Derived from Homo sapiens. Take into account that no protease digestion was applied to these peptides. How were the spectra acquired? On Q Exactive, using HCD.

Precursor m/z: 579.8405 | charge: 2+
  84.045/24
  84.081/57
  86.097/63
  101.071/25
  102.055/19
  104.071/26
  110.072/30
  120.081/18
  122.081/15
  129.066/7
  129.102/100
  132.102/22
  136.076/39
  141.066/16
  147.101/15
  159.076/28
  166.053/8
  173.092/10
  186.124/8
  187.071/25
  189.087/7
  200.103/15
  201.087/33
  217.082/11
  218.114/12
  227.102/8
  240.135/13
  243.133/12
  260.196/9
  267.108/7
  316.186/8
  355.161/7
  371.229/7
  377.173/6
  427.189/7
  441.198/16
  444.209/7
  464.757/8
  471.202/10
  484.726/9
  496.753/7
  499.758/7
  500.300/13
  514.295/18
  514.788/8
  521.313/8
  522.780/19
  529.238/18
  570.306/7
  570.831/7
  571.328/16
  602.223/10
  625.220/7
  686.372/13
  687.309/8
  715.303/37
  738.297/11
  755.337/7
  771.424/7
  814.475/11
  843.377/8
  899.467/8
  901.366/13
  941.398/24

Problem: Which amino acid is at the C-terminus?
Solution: Leucine or isoleucine (L/I)

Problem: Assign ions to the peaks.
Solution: 132.102 -> y1; 371.229 -> b3; 686.372 -> b6; 814.475 -> b7; 464.757 -> b8^2+; 514.295 -> b9^2+; 771.424 -> y7-NH3; 240.135 -> b2-H2O; 570.831 -> p-H2O^2+; 571.328 -> p-NH3^2+; 84.045 -> immonium E-H2O; 84.081 -> immonium K-NH3; 86.097 -> immonium L/I; 102.055 -> immonium E

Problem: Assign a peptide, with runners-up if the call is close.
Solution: KELSEVKNVL
Assignment confidence: secure

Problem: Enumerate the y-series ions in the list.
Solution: y1.

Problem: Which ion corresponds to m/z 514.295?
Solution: The ion b9^2+ accounts for m/z 514.295: the first 9 residues (KELSEVKNV), charge 2+.

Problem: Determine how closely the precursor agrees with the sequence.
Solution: theoretical_mz=579.8401; error=+0.7 ppm.

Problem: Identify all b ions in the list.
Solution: b3, b6, b7, b8 and b9.